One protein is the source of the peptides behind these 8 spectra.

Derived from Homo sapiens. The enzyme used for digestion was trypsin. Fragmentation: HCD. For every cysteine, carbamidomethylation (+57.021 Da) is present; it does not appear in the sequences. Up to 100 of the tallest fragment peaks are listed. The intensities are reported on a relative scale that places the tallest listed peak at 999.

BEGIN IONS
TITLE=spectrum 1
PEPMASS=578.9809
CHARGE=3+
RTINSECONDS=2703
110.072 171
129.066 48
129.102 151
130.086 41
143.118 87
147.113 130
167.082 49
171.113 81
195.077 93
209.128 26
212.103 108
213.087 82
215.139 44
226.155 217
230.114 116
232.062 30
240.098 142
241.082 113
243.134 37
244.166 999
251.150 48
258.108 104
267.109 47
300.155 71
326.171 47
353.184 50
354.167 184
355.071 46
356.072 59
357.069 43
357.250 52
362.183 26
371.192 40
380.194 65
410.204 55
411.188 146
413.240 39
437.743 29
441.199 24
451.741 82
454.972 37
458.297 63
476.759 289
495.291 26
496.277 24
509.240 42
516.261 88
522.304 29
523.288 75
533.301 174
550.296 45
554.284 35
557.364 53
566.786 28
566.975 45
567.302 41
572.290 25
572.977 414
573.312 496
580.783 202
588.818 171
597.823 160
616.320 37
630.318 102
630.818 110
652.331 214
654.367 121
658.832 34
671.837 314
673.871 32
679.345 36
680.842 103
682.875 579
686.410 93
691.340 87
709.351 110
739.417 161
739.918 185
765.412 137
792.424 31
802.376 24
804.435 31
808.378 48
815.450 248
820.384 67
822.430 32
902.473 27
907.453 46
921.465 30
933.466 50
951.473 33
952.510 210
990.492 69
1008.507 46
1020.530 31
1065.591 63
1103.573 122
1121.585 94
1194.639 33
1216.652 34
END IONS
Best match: QELGIELHEEVTLPK, 99%
Fragment annotation: 110.072 Imm-H, 129.102 y1-H2O, 130.086 y1-NH3, 143.118 internal LG-CO, 147.113 y1, 171.113 internal LG, 215.139 internal TL, 226.155 y2-H2O, 230.114 a2, 240.098 b2-H2O, 241.082 b2-NH3, 243.134 internal EL, 244.166 y2, 251.150 internal LH, 258.108 b2, 267.109 internal HE, 300.155 internal ELG, 353.184 b3-H2O, 354.167 b3-NH3, 357.250 y3, 362.183 internal ELH-H2O, 371.192 b3, 380.194 internal ELH, 410.204 b4-H2O, 411.188 b4-NH3, 413.240 internal ELGI, 451.741 b8-H2O^2, 458.297 y4, 476.759 y8^2, 516.261 b9-H2O^2, 523.288 b5-H2O, 533.301 y9^2, 557.364 y5, 572.977 precursor-H2O^3, 573.312 precursor-H2O^3+i, 580.783 b10-H2O^2, 588.818 y10-H2O^2, 597.823 y10^2, 630.318 b11-H2O^2, 630.818 b11-H2O^2+i, 652.331 b6-H2O, 654.367 y11^2, 673.871 y12-H2O^2, 680.842 b12-H2O^2, 682.875 y12^2, 686.410 y6, 739.417 y13^2, 739.918 y13^2+i, 765.412 b7-H2O, 815.450 y7, 902.473 b8-H2O, 952.510 y8, 1065.591 y9, 1194.639 y10

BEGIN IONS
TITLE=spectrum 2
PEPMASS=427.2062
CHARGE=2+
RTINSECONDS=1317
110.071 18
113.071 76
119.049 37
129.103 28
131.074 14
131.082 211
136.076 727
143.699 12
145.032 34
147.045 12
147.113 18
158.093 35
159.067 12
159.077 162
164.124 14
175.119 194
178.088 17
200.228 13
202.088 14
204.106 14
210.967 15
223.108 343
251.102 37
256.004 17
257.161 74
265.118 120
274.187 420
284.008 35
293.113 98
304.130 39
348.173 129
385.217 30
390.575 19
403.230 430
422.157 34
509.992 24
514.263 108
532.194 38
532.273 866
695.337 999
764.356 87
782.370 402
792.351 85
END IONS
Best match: ASYEEVR, 99%
Fragment annotation: 131.082 a2, 136.076 Imm-Y, 158.093 y1-NH3, 159.077 b2, 175.119 y1, 223.108 internal SY-CO, 251.102 internal SY, 257.161 y2-NH3, 265.118 internal YE-CO, 274.187 y2, 293.113 internal YE, 304.130 b3-H2O, 348.173 y5^2, 385.217 y3-H2O, 403.230 y3, 422.157 internal YEE, 514.263 y4-H2O, 532.273 y4, 695.337 y5, 764.356 y6-H2O, 782.370 y6

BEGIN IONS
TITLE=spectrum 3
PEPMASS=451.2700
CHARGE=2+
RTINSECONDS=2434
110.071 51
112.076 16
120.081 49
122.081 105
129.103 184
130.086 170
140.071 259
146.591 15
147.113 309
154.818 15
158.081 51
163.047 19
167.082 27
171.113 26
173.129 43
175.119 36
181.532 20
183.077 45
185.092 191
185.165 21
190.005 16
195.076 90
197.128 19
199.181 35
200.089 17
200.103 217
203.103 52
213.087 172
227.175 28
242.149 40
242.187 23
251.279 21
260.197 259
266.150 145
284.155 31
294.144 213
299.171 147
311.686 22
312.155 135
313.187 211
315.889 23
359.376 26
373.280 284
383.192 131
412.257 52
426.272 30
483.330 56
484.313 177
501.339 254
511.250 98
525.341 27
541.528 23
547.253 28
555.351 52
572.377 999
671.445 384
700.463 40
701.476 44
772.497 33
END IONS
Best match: ETVAQLLK, 99%
Fragment annotation: 129.103 y1-H2O, 130.086 y1-NH3, 147.113 y1, 171.113 internal VA, 199.181 internal LL-CO, 200.103 internal AQ, 203.103 a2, 213.087 b2-H2O, 227.175 internal LL, 242.149 internal QL, 242.187 y2-H2O, 260.197 y2, 299.171 internal VAQ, 312.155 b3-H2O, 313.187 internal AQL, 373.280 y3, 383.192 b4-H2O, 412.257 internal VAQL, 426.272 internal AQLL, 483.330 y4-H2O, 484.313 y4-NH3, 501.339 y4, 511.250 b5-H2O, 555.351 y5-NH3, 572.377 y5, 671.445 y6, 772.497 y7

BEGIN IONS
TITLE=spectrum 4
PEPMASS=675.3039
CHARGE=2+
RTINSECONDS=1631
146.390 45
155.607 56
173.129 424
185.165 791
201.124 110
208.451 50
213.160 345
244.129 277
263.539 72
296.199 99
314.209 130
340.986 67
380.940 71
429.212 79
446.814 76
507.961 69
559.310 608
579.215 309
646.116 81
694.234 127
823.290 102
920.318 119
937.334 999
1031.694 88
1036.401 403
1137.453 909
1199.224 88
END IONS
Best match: LVTVNEDCN[Deamidated]ER, 99%
Fragment annotation: 173.129 internal VT-CO, 185.165 a2, 201.124 internal VT, 213.160 b2, 296.199 b3-H2O, 314.209 b3, 579.215 y4, 823.290 y6, 920.318 y7-NH3, 937.334 y7, 1036.401 y8, 1137.453 y9

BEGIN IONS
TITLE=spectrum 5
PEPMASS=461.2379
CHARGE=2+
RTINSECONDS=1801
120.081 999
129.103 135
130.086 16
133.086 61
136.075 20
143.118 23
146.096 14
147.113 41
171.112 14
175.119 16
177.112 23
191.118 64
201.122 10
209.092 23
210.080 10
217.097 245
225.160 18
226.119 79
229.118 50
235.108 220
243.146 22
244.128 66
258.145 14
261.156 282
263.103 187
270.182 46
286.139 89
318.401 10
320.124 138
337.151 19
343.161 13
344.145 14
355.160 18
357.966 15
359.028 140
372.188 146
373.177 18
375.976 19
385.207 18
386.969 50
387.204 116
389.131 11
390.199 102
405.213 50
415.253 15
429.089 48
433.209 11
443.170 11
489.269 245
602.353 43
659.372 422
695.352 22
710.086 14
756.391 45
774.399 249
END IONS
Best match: FDGLVENK, 99%
Fragment annotation: 120.081 Imm-F, 129.103 y1-H2O, 130.086 y1-NH3, 143.118 internal GL-CO, 147.113 y1, 171.112 internal GL, 201.122 internal VE-CO, 229.118 internal VE, 235.108 a2, 243.146 y2-H2O, 244.128 y2-NH3, 261.156 y2, 263.103 b2, 270.182 internal GLV, 286.139 internal DGL, 320.124 b3, 343.161 internal VEN, 372.188 y3-H2O, 385.207 internal DGLV, 390.199 y3, 405.213 a4, 433.209 b4, 489.269 y4, 602.353 y5, 659.372 y6, 756.391 y7-H2O, 774.399 y7

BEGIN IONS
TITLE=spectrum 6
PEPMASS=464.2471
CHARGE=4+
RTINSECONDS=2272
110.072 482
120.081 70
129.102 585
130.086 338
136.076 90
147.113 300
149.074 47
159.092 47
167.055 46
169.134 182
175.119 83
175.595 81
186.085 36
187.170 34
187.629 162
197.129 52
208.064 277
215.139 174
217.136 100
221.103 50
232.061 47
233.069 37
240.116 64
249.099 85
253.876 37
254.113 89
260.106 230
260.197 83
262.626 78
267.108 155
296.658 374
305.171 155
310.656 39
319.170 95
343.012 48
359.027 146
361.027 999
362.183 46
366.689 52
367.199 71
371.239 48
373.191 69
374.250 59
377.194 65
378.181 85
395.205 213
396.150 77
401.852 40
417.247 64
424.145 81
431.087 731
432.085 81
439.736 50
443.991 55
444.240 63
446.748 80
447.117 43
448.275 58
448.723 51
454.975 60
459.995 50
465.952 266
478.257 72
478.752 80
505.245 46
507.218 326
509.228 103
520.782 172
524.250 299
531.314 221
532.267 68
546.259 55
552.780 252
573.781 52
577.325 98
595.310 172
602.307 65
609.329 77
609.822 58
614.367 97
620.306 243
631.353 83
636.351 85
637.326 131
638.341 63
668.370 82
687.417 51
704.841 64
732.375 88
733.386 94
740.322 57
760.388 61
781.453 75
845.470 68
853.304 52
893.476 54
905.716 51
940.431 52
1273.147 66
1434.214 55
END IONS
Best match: KEHEILMQLHM[Oxidation]STLK, 99%
Fragment annotation: 110.072 Imm-H, 129.102 y1-H2O, 130.086 y1-NH3, 147.113 y1, 254.113 b4-NH3^2, 260.197 y2, 262.626 b4^2, 310.656 b5-NH3^2, 319.170 b5^2, 366.689 y6^2, 367.199 b6-NH3^2, 373.191 internal LMQ, 377.194 b3-H2O, 378.181 b3-NH3, 395.205 b3, 396.150 internal EHE, 444.240 y11^3, 448.275 y4, 459.995 precursor-NH3^4, 478.257 y8-H2O^2, 478.752 y8-NH3^2, 507.218 b4-NH3, 520.782 y9-CH4SO^2, 524.250 b4, 531.314 y5-CH4SO, 532.267 b13^3, 552.780 y9^2, 577.325 y10-CH4SO^2, 595.310 y5, 609.329 y10^2, 620.306 b5-NH3, 637.326 b5, 668.370 y6-CH4SO, 732.375 y6, 733.386 b6-NH3, 781.453 y7-CH4SO, 845.470 y7

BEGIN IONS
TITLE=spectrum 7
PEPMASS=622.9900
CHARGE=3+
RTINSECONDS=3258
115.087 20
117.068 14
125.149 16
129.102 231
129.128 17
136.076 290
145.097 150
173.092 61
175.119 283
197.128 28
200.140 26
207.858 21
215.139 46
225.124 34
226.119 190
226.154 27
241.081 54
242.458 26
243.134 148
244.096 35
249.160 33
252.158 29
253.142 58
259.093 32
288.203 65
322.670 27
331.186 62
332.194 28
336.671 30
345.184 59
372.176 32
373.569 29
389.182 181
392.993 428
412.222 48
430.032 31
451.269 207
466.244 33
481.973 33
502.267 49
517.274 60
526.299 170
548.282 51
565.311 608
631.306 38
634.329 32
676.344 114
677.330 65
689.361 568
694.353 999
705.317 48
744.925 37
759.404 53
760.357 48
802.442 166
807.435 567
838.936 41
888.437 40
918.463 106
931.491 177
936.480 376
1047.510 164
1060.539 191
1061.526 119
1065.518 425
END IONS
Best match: TAKPQYLEELENYLR, 99%
Fragment annotation: 136.076 Imm-Y, 145.097 a2, 173.092 b2, 175.119 y1, 200.140 internal AK, 215.139 internal LE-CO, 225.124 internal LE-H2O, 226.119 internal PQ, 226.154 internal KP, 241.081 internal EE-H2O, 243.134 internal LE, 259.093 internal EE, 288.203 y2, 336.671 b6-NH3^2, 345.184 b6^2, 372.176 internal LEE, 389.182 internal PQY, 451.269 y3, 466.244 b8^2, 502.267 internal PQYL, 517.274 internal KPQY, 526.299 b5, 548.282 y4-NH3, 565.311 y4, 631.306 internal PQYLE, 676.344 y5-H2O, 677.330 y5-NH3, 689.361 b6, 694.353 y5, 760.357 internal PQYLEE, 802.442 b7, 807.435 y6, 838.936 y13-H2O^2, 918.463 y7-H2O, 931.491 b8, 936.480 y7, 1047.510 y8-H2O, 1060.539 b9, 1065.518 y8

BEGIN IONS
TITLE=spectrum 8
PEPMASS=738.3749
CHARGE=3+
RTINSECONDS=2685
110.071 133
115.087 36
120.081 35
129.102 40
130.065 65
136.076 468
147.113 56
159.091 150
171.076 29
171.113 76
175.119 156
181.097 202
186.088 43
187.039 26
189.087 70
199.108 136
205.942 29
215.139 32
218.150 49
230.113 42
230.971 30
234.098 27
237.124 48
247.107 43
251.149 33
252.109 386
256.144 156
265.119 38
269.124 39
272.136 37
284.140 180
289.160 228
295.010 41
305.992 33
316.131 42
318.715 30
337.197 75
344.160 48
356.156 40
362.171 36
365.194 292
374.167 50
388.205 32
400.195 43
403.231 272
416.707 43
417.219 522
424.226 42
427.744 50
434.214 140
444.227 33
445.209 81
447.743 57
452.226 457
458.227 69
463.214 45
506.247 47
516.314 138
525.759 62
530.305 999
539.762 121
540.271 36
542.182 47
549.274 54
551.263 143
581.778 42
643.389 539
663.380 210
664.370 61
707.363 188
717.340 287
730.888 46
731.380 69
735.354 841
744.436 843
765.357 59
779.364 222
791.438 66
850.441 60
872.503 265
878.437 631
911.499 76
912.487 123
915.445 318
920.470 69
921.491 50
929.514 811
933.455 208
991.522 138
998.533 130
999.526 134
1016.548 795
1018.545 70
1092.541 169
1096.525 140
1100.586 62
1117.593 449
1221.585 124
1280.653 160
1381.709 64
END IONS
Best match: GGHLSPWPTYTSGQTILQNR, 99%
Fragment annotation: 110.071 Imm-H, 136.076 Imm-Y, 159.091 Imm-W, 171.076 internal TS-H2O, 171.113 internal PT-CO, 175.119 y1, 181.097 internal PT-H2O, 186.088 internal GQ, 189.087 internal TS, 199.108 internal PT, 215.139 internal TI, 230.113 internal QT, 234.098 b3-H2O, 237.124 internal TY-CO, 247.107 internal TY-H2O, 251.149 internal HL, 252.109 b3, 256.144 internal PW-CO, 265.119 internal TY, 272.136 y2-NH3, 284.140 internal PW, 289.160 y2, 337.197 a4, 344.160 internal PTY-H2O, 362.171 internal PTY, 365.194 b4, 374.167 internal TSGQ, 400.195 y3-NH3, 416.707 b8^2, 417.219 y3, 427.744 y7-H2O^2, 434.214 b5-H2O, 452.226 b5, 458.227 b9-H2O^2, 530.305 y4, 539.762 b10-H2O^2, 549.274 b6, 643.389 y5, 707.363 a7, 717.340 b7-H2O, 730.888 y13-H2O^2, 731.380 y13-NH3^2, 735.354 b7, 744.436 y6, 872.503 y7, 911.499 y8-H2O, 912.487 y8-NH3, 915.445 b9-H2O, 929.514 y8, 933.455 b9, 998.533 y9-H2O, 999.526 y9-NH3, 1016.548 y9, 1096.525 b10, 1117.593 y10, 1280.653 y11, 1381.709 y12

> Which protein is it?
Translin-associated factor X-interacting protein 1 (TSNAXIP1, Q2TAA8).

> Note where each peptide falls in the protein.
GGHLSPWPTYTSGQTILQNR (2-21), TAKPQYLEELENYLR (42-56), LVTVNEDCNER (123-133), ASYEEVR (280-286), KEHEILMQLHMSTLK (287-301), FDGLVENK (383-390), ETVAQLLK (475-482), QELGIELHEEVTLPK (573-587).

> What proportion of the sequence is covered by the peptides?
Together they cover 99 out of 658 residues (15%).